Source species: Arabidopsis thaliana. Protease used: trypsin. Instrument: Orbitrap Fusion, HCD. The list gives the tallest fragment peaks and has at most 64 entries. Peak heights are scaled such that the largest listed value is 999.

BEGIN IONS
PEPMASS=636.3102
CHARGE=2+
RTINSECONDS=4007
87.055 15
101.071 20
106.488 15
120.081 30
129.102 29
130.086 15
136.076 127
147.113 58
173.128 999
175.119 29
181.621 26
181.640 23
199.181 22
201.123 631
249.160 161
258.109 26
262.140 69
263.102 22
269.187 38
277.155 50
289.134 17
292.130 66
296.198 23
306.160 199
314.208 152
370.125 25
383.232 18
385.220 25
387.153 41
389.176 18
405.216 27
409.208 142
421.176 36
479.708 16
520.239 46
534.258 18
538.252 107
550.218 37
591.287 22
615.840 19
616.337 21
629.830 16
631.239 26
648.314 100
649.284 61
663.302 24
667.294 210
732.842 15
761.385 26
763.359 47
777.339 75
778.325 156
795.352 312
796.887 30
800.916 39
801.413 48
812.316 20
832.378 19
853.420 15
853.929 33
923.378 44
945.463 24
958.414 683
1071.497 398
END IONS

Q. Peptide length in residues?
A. 10 residues long.

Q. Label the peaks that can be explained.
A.
a2 173.128
y7 958.414
b2 201.123
y8 1071.497
y6 795.352
y5 667.294
int(LY-28) 249.160
y6-17 778.325
b3 314.208
y3 409.208
imm Y 136.076
y4 538.252
y6-18 777.339
y2 262.140
int(YQ) 292.130
y5-18 649.284
y1 147.113
int(LY) 277.155
y4-18 520.239
int(QEE) 387.153
int(YQEE) 550.218
imm F 120.081
y1-18 129.102
int(LYQ) 405.216
int(QE) 258.109
b3-18 296.198
int(FD) 263.102
imm Q 101.071
int(LYQE) 534.258
y6-18^2 389.176
y7^2 479.708
y1-17 130.086

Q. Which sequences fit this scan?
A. SLLYQEEFDK
Certainty: confident, 99%

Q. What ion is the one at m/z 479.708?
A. Ion: y7^2. m/z: 479.708. Corresponds to the last 7 residues (YQEEFDK), charge 2+.

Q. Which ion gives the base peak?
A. The ion a2 accounts for m/z 173.128: the first 2 residues (SL), charge 1+, minus CO.